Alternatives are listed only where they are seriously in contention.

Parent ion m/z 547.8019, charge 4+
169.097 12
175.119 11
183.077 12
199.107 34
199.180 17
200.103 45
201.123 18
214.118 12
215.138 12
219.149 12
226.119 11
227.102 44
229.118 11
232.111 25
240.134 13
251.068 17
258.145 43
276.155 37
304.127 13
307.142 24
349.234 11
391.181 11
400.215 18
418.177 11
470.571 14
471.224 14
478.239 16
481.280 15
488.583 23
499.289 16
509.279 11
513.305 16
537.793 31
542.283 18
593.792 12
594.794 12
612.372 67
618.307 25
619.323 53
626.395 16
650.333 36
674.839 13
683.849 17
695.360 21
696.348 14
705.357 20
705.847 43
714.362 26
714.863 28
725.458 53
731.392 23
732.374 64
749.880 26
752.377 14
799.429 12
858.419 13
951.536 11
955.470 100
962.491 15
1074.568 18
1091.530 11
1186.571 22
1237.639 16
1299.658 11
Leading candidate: VGDKVLLPEYGGTKINLDEK
Confidence in the match: 99%
Modified residues: none; Molecular formula: C98H162N24O32; Error: -0.1 ppm; Bond coverage: 12 of 19
Ions assigned: 612.372 (b6), 732.374 (y13 2+), 619.323 (y11 2+), 725.458 (b7), 227.102 (PE internal), 258.145 (y2-H2O), 276.155 (y2), 199.107 (PE-CO internal), 537.793 (y10 2+), 714.362 (y6-NH3), 618.307 (y5), 488.583 (y13 3+), 731.392 (y6), 1074.568 (y10), 400.215 (b4), 201.123 (LD-CO internal), 683.849 (y12 2+), 1237.639 (y11), 499.289 (b5), 481.280 (b5-H2O), 674.839 (y12-H2O 2+), 229.118 (LD internal), 951.536 (b9), 391.181 (y3), 509.279 (y9 2+)

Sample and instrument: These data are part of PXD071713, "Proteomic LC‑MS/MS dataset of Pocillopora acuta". The biological source of the sample is Pocillopora acuta. Experimental condition: material: whole larvae (pool of 10); time: planula larva. The peptides come from proteins digested with trypsin. The mass spectrometer used was Q Exactive HF, with HCD as the fragmentation method.